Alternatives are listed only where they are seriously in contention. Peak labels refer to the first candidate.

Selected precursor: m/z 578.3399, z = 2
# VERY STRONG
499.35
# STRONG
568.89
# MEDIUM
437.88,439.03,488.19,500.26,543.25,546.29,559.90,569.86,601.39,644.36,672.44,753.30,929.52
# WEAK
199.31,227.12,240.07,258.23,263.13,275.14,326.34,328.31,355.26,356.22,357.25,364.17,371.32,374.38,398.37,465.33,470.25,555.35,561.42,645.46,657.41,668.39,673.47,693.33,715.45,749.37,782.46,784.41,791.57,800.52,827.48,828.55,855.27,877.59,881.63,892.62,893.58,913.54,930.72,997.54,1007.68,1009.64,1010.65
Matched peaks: 488.19 -> y4, 601.39 -> y5, 672.44 -> y6, 800.52 -> y7, 929.52 -> y8, 465.33 -> y8 2+, 227.12 -> b2, 555.35 -> b5, 668.39 -> b6, 782.46 -> b7, 1009.64 -> b9, 470.25 -> y4-H2O, 199.31 -> a2, 568.89 -> prec-H2O 2+, 673.47 -> y6 isotope
Candidate: ILEQALNVQK
ID confidence: high
Modified residues: none
Molecular formula: C51H90N14O16
Theoretical neutral mass: 1154.6659 Da
Precursor error: -0.6 ppm
Share of listed intensity explained: 33%
Bond coverage: 7 of 9
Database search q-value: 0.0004
Neutral mass: 1154.665 Da
Stretches of unproven order: V8-Q9

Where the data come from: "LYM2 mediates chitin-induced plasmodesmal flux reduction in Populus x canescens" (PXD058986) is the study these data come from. The sample was obtained from Populus tremula x Populus alba. Conditions of this sample: strain: INRA 717-1B4; material: leaf; extract: chitin bead affinity pull-down, SDS-PAGE gel slice in-gel tryptic digest. The enzyme used for digestion was trypsin. MS used: LTQ Orbitrap Velos. MS2 resolution: low (0.5 m/z tolerance).